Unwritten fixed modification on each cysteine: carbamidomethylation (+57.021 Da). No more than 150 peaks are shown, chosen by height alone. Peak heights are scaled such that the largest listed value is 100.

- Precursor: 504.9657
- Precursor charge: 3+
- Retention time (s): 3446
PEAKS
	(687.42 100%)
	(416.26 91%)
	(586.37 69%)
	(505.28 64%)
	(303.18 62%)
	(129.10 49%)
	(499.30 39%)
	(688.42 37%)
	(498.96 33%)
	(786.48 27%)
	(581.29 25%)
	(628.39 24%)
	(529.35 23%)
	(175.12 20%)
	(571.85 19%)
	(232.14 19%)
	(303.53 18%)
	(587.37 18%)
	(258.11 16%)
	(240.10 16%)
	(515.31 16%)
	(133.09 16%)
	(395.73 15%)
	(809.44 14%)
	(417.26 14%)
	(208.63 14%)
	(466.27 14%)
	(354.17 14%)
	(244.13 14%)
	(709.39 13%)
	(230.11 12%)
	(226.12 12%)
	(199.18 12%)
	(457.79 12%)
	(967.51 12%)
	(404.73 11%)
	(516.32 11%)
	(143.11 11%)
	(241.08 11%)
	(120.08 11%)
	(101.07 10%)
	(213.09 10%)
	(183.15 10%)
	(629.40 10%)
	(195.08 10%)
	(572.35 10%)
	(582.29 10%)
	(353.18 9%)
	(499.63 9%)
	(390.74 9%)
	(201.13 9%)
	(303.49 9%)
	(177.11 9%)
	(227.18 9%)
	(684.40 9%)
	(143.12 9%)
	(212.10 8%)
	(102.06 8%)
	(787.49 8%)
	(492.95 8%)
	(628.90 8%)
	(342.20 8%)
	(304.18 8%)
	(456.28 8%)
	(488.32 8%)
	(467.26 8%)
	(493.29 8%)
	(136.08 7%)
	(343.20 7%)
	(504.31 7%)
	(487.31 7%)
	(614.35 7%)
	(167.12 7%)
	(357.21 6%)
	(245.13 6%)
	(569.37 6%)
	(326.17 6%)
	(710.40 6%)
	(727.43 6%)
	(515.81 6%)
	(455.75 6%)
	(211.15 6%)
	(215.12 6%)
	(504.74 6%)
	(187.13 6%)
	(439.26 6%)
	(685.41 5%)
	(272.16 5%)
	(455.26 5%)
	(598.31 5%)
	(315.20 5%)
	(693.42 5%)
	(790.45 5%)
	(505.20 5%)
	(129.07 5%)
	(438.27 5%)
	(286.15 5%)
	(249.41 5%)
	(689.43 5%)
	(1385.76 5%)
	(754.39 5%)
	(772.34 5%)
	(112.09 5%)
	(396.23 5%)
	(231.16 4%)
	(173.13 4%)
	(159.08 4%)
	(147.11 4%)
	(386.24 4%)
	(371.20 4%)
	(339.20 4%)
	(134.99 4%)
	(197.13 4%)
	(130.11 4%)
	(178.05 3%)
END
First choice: QELLDKVTGLLAGR 99%
Mods: none | Calculated mass: 1511.8671 Da | Backbone bonds with an ion: 12 of 13 | Neutral mass: 1511.875 Da | Order taken from the database: Q1-E2
What each peak is:
- a1, 101.07
- immonium E, 102.06
- immonium R-17, 112.09
- internal AG, 129.07
- internal TG, 159.08
- internal VT-28, 173.13
- y1, 175.12
- internal LL-28, 199.18
- internal VT, 201.13
- y4(2+), 208.63
- y2-17, 215.12
- internal LL, 227.18
- a2, 230.11
- y2, 232.14
- b2-18, 240.10
- b2-17, 241.08
- internal DK, 244.13
- b2, 258.11
- internal TGL, 272.16
- y3-17, 286.15
- y3, 303.18
- y3+i, 304.18
- internal LLD, 342.20
- a3, 343.20
- b3-18, 353.18
- b3-17, 354.17
- internal LDK, 357.21
- b3, 371.20
- internal KVTG, 386.24
- b7-18(2+), 404.73
- y4, 416.26
- y4+i, 417.26
- b8-18(2+), 455.26
- b8-17(2+), 455.75
- internal LDKV, 456.28
- y9(2+), 457.79
- b4-18, 466.27
- precursor-18(3+), 498.96
- precursor-18(3+)+i, 499.30
- precursor-18(3+)+2i, 499.63
- y10(2+), 515.31
- y10(2+)+i, 515.81
- y5, 529.35
- y11(2+), 571.85
- y11(2+)+i, 572.35
- b5-18, 581.29
- y6, 586.37
- y6+i, 587.37
- y12(2+), 628.39
- y12(2+)+i, 628.90
- y12(2+)+2i, 629.40
- y13-17(2+), 684.40
- y7, 687.42
- y7+i, 688.42
- y7+2i, 689.43
- b6-18, 709.39
- b6-18+i, 710.40
- y8, 786.48
- y8+i, 787.49
- b7-17, 809.44
- b9-17, 967.51

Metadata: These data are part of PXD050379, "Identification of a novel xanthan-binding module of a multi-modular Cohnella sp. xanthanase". Sampled organism(s): Cohnella sp. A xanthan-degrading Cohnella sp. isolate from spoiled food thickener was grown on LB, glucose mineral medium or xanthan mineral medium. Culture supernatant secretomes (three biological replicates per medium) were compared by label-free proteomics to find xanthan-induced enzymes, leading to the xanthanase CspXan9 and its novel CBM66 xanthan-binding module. Sample details: strain: 56 VKM B-36720; genome: JAZDQE000000000; material: culture supernatant (secretome); extract: in-gel tryptic digest. The proteins were cleaved with trypsin. The peptide ions were fragmented by HCD; the mass spectrometer was Q Exactive HF.